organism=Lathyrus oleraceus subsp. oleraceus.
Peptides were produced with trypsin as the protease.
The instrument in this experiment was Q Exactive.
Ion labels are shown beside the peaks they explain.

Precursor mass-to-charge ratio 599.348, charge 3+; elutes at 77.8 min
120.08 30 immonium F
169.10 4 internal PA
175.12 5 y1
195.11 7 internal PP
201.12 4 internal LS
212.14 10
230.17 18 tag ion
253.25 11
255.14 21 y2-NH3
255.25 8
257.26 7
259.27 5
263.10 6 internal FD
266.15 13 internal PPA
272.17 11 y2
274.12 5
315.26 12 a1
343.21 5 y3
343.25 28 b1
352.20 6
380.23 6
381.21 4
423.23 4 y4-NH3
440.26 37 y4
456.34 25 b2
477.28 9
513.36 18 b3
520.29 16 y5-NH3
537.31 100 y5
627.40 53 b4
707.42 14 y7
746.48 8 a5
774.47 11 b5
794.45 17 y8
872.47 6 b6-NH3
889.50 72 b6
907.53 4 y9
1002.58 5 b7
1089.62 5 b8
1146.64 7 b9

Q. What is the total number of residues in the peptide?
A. 15 residues long.

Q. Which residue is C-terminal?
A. Arginine, i.e. R.

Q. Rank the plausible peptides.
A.
  (tmt)-LLGNFDLSGIPPAPR [0.99]

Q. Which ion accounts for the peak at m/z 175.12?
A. The m/z 175.12 peak is y1, meaning the last residue (R), charge 1+.

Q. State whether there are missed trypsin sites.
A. Missed cleavages: none.

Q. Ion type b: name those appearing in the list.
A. b1, b2, b3, b4, b5, b6, b7, b8 and b9.

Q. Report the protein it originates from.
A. Luminal-binding protein 4 (KIW84_070671, A0A9D4ZUR5, Pisum sativum), residues 500 to 514.